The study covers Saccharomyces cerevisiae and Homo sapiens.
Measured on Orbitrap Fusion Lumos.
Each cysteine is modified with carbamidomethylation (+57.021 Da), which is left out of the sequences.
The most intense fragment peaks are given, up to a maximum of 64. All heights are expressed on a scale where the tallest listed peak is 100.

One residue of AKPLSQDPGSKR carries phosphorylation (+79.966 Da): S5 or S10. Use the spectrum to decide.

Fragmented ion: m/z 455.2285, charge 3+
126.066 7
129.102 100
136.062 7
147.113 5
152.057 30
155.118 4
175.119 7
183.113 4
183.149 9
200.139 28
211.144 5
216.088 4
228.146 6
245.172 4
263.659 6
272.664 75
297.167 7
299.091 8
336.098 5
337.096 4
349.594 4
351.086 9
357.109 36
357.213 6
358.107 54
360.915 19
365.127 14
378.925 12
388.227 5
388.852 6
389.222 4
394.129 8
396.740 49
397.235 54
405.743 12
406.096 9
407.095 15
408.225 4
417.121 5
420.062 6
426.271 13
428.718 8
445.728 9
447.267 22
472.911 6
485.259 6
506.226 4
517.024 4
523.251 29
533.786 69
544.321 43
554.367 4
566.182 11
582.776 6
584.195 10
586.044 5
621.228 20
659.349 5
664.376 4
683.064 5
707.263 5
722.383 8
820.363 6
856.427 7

Placement on S5 fits y5++ at 272.664, y4 at 447.267 and y5 at 544.321; placement on S10 does not. With the modification at S5, the peptide reads AKPLS[Phospho]QDPGSKR.

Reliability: 0.99
Peak assignments:
ion	m/z
y1	175.119
b2-NH3	183.113
b2	200.139
y5-H2O++	263.659
y5++	272.664
y10+++	388.852
y8-H3PO4++	428.718
y4	447.267
y9-H3PO4++	485.259
y10-H3PO4++	533.786
y5	544.321
y10++	582.776
int. PLS[Phospho]QD	621.228
y6	659.349
b7-H3PO4	722.383
b7	820.363
y8-H3PO4	856.427